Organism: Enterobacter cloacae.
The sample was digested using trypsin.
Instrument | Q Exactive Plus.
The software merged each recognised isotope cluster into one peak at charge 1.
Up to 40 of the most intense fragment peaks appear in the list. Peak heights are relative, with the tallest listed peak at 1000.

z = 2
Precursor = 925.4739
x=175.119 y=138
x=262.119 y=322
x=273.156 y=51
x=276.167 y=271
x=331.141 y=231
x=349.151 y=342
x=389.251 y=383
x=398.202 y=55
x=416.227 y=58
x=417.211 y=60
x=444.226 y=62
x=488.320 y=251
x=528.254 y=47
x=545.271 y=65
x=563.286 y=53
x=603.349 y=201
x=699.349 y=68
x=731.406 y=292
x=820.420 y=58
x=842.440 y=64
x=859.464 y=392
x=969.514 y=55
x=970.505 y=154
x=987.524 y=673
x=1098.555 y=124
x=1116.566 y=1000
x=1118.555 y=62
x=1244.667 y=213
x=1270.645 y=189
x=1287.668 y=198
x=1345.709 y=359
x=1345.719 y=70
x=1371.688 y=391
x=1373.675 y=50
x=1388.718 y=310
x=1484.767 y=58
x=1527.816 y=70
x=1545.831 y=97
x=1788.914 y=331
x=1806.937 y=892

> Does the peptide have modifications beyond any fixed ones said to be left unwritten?
Yes, namely carbamylation on K6.

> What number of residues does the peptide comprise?
15 amino acid residues.

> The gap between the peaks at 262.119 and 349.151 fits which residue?
For a gap of 87.032, the match is serine (S), with residue mass 87.032.

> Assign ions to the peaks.
mz,ion
175.119,y1 +R
276.167,y2 +T
389.251,y3 +I
488.320,y4 +V
603.349,y5 +D
731.406,y6 +Q
859.464,y7 +Q
987.524,y8 +Q
1116.566,y9 +E
1287.668,y10 +K(+43.01)
1388.718,y11 +T
262.119,b2 +FN
349.151,b3 +S
563.286,b5 +LT
842.440,y7-NH3
969.514,y8-H2O
970.505,y8-NH3
1098.555,y9-H2O
1270.645,y10-NH3
1371.688,y11-NH3
1484.767,y12-NH3
331.141,b3-H2O
444.226,b4-H2O
545.271,b5-H2O
273.156,int TK(+43.01)

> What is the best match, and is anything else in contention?
FNSLTK(+43.01)EQQQDVITR
Estimated probability: 0.90

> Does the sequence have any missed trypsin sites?
Zero.